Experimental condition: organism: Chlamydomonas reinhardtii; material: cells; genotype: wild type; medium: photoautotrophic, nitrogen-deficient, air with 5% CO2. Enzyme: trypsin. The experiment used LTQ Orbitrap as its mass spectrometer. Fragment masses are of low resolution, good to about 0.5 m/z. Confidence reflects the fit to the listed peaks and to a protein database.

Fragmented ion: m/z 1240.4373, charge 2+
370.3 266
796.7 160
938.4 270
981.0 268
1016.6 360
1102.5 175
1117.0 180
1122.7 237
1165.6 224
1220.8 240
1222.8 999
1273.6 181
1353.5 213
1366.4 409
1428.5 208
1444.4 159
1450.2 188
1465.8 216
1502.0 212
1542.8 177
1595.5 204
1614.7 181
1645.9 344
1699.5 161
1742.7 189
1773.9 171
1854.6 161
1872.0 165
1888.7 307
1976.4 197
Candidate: AEEEVEEEAEDS[Phospho]DAEEDAEM[Oxidation]K
Assignment confidence: 90%
Other possibilities: none found
Mods: phosphorylation on S12 and oxidation on M20; Elemental formula: C93H143N22O53PS; Calculated monoisotopic mass: 2478.8629 Da; Bond coverage: 5 of 20; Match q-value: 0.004; Observed mass: 2478.860 Da
Peak labels:
1366.4	y12-H3PO4
1016.6	b9
1888.7	b17-H3PO4
938.4	y8
1220.8	y10
1122.7	y10-H3PO4
1595.5	b14-H2O
1742.7	b15
1542.8	b13
1773.9	b16-H3PO4
1872.0	b16